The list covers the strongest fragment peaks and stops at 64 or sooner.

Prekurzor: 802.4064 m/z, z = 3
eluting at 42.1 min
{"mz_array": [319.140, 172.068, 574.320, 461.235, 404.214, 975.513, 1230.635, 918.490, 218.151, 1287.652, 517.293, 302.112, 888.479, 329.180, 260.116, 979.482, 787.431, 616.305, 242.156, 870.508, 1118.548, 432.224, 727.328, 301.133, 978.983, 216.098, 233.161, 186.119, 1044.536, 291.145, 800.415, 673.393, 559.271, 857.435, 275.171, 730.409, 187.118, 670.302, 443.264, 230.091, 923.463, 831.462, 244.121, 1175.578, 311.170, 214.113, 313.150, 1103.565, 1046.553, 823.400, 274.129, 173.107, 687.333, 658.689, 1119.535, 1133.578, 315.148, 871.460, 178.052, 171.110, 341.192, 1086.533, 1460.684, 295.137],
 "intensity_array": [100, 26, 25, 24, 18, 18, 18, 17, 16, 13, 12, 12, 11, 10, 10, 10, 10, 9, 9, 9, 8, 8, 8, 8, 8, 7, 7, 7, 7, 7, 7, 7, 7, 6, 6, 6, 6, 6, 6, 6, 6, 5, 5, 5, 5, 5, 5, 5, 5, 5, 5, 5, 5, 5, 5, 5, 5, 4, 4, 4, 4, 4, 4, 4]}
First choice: NGFIQSLKDDPSQSTNVLGE[Carbamidomethyl]AK (prob. 70%)
Neutral mass: 2404.197 Da
Fragment ions: int. QS 216.098, y2 218.151, a3 291.145, b3-NH3 302.112, int. IQS-H2O 311.170, int. PSQ 313.150, b3 319.140, int. IQS 329.180, y3 404.214, b4 432.224, y4 461.235, y5 574.320, y6 673.393, y7 787.431, y15^2 823.400, b8-NH3 871.460, y17^2 923.463, y9 975.513, y18-NH3^2 978.983, y18-NH3^2 M+1 979.482, y10-NH3 1086.533, y10 1103.565, b10 1118.548, y12 1287.652

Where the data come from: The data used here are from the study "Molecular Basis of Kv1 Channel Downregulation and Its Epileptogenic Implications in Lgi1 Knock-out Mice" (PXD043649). The material is from Mus musculus. Sample details: extract: anti-Kv1.2 immunoprecipitate (CHAPS-solubilised). Peptides were produced with trypsin as the protease. Spectrometer: Q Exactive.